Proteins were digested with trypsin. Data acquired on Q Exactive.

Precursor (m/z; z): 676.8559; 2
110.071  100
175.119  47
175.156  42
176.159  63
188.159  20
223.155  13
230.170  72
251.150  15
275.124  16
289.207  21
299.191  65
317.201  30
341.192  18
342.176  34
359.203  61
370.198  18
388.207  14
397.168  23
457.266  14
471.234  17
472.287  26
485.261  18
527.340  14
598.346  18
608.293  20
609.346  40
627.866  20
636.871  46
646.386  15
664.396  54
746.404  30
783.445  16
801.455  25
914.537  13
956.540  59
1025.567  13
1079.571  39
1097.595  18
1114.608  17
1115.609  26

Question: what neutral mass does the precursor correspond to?
By the relation M = (m/z − 1.00728) × 2, M is 1351.697 Da.

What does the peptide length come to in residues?
The peptide is 9 residues long.

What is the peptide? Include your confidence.
(+229.16)-S(+79.97)PIHHIPSR (confident, 99%)

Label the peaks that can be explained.
175.12 -> y1, 359.20 -> y3, 472.29 -> y4, 609.35 -> y5, 746.40 -> y6, 956.54 -> y8, 397.17 -> b1, 341.19 -> y3-H2O, 342.18 -> y3-NH3, 646.39 -> b4-H3PO4, 783.45 -> b5-H3PO4, 627.87 -> precursor-H3PO4^2, 388.21 -> int IHH, 485.26 -> int PIHH, 598.35 -> int PIHHI, 110.07 -> imm. H, 230.17 -> whole tag